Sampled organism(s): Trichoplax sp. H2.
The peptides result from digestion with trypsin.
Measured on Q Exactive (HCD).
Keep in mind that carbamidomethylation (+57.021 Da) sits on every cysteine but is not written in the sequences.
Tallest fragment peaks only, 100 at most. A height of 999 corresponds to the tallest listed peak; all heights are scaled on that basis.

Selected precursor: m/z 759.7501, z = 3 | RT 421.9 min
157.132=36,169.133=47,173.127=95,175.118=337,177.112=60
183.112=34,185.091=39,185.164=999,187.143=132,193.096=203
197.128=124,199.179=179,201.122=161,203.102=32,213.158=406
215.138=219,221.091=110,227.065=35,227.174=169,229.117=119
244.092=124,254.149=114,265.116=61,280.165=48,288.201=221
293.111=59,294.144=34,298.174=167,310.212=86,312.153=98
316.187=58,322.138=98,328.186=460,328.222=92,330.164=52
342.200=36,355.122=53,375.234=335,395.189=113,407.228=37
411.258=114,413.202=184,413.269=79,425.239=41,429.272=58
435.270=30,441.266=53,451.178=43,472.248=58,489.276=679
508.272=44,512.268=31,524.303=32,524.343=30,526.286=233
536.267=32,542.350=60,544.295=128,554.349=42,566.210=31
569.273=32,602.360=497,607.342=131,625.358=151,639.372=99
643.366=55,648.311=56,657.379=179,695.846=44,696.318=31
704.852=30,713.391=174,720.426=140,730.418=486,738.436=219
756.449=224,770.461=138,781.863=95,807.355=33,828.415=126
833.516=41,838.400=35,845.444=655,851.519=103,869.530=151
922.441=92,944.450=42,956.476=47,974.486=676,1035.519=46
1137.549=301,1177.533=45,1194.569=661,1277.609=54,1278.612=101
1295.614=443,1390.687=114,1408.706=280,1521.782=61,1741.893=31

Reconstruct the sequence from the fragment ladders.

The precursor at m/z 759.7501, charge 3+, has a neutral mass of 2276.228 Da.

For the y series, read from the C-terminus and start from water plus a proton (19.018):
y1 175.118: +156.100 = R
y2 288.201: +113.083 = L/I
y3 375.234: +87.033 = S
y4 489.276: +114.042 = N
y5 602.360: +113.084 = L/I
y6 730.418: +128.058 = Q
y7 845.444: +115.026 = D
y8 974.486: +129.042 = E
y9 1137.549: +163.063 = Y
y10 1194.569: +57.020 = G
y11 1295.614: +101.045 = T
y12 1408.706: +113.092 = L/I
y13 1521.782: +113.076 = L/I
Delta (MH+ - last y): 755.45 = a gap that this step does not resolve

b fragments, read from the N-terminus, starting with one proton (1.007):
b2 213.158: +212.151 = maybe L/I + V; order not shown
b3 328.186: +115.028 = D
b4 441.266: +113.080 = L/I
b6 643.366: +202.100 = maybe T + T
b7 756.449: +113.083 = L/I
b8 869.530: +113.081 = L/I

What the steps support is [212.151]DL[202.100]LLLTGYEDQLNSLR; they leave the rest open. L is written for L/I.

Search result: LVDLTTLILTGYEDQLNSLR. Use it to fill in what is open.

LV weighs 212.152, for the gap of 212.151.
TT weighs 202.095, for the gap of 202.100.
Its calculated mass is 2276.226 Da, and the precursor gives 2276.228.

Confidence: confident
What each peak is:
internal SL-28 173.13
y1 175.12
internal SL-18 183.11
internal TT-18 185.09
a2 185.16
internal LT-28 187.14
internal GY-28 193.10
internal LT-18 197.13
internal LI-28 199.18
internal SL 201.12
internal TT 203.10
b2 213.16
internal LT 215.14
internal GY 221.09
internal LI 227.17
internal DL 229.12
internal DQ 244.09
internal YE-28 265.12
y2 288.20
internal YE 293.11
internal LTT-18 298.17
internal TLI-18 310.21
internal DLT-18 312.15
internal LTT 316.19
internal TGY 322.14
b3 328.19
internal TLI 328.22
internal DLT 330.16
y3 375.23
internal LTTL 429.27
b4 441.27
internal TGYE 451.18
y4-17 472.25
y4 489.28
b5-18 524.30
y9^2 569.27
y5 602.36
b6-18 625.36
b6 643.37
y11^2 648.31
y12-18^2 695.85
y12^2 704.85
y6-17 713.39
y6 730.42
b7-18 738.44
b7 756.45
y7-17 828.42
y7 845.44
b8-18 851.52
b8 869.53
y8-18 956.48
y8 974.49
y9 1137.55
y10-17 1177.53
y10 1194.57
y11-18 1277.61
y11 1295.61
y12-18 1390.69
y12 1408.71
y13 1521.78